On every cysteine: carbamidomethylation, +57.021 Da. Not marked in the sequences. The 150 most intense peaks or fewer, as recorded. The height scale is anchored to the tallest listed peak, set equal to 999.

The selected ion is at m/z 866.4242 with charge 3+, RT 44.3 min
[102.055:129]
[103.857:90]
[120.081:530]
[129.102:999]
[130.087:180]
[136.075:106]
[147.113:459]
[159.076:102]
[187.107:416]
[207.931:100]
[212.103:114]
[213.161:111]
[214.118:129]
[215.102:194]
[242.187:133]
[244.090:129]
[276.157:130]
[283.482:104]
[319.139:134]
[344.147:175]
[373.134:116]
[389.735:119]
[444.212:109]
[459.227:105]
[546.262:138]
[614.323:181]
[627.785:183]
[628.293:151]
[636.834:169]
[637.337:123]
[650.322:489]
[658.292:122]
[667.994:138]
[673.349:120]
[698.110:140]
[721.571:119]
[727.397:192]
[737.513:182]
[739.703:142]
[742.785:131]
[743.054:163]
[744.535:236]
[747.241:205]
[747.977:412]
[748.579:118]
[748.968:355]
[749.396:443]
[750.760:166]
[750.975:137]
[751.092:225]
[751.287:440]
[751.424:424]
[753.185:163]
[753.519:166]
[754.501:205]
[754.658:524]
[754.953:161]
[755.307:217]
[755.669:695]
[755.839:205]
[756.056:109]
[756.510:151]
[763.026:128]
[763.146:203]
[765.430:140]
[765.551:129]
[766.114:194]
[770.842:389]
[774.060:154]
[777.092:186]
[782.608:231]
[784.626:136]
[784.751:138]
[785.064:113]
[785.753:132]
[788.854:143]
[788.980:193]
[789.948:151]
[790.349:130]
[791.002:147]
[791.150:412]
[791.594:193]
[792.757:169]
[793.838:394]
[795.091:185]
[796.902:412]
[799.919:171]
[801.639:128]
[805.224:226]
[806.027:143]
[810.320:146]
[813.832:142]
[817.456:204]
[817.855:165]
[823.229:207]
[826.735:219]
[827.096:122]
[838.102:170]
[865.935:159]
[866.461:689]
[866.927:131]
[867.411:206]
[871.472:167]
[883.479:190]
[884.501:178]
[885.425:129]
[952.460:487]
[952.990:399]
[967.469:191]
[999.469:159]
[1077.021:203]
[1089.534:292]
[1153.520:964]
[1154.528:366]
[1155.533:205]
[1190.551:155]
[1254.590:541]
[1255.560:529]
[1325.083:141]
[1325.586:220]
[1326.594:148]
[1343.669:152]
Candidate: LKNEEIGVGFNAATGEW[Dioxidation]VNM[Oxidation]IEK (very likely, 90%)
PTMs: dioxidation on W17 and oxidation on M20
Intensity explained: 28%
Backbone bonds with an ion: 13 of 22
From protein: Chaperonin GroEL (groEL, P28598)
Protein's organism: Bacillus subtilis
Residues the ladder does not order: L1-K2, N3-E5, G7-V8, G9-F10, N11-A12, G15-E16, N19-I21
Peak assignments:
102.06  imm(E)
120.08  imm(F)
129.10  y1-H2O
130.09  y1-NH3
147.11  y1
214.12  int. GVG
242.19  b2
276.16  y2
319.14  int. GFN
373.13  int. NEE
614.32  b5
627.79  y10^2
628.29  y10^2 13C
636.83  b12^2
637.34  b12^2 13C
650.32  y5
727.40  b6
749.40  y6
755.84  y13^2
883.48  b8
967.47  y7
1153.52  y9
1154.53  y9 13C
1155.53  y9 13C2
1254.59  y10
1343.67  b13

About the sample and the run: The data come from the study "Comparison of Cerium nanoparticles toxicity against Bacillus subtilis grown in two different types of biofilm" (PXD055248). In terms of species, the sample is from Bacillus subtilis. Recorded for this sample: strain: NCIB3610. Digestion enzyme: trypsin. Mass spectrometer used: Q Exactive.